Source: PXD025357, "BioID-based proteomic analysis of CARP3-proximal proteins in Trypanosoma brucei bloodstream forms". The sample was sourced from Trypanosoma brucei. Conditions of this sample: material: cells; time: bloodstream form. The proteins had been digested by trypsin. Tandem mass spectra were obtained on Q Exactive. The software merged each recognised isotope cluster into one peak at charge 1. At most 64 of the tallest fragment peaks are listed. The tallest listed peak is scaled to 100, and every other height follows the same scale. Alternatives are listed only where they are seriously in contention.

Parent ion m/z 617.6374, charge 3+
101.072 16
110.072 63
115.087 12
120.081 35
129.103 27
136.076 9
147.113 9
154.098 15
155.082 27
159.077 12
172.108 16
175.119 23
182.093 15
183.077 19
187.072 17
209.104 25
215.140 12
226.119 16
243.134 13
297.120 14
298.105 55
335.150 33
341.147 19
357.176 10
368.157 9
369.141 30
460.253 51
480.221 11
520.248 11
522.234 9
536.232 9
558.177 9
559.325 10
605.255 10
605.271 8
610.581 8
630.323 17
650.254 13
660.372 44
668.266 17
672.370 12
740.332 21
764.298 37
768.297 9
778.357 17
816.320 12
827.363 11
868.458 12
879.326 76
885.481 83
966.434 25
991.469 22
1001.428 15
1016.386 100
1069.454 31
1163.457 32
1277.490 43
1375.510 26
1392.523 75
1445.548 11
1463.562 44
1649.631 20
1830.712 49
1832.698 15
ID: HAPSETQTNPQTVPTSR (very likely, 90%)
Error: -0.8 ppm | Explained intensity: 23% | Taxon: Trypanosoma brucei | Precursor neutral mass: 1849.890 Da | Order not shown by the fragments: H1-A2, P3-E5, T6-N9, P10-Q11, P14-S16
Peak annotations:
y8 885.481
H immonium 110.072
y4 460.253
y6 660.372
b9 966.434
b2 209.104
y1 175.119
Q immonium 101.072
y8-NH3 868.458
y5 559.325
b5 522.234
b6-H2O 605.271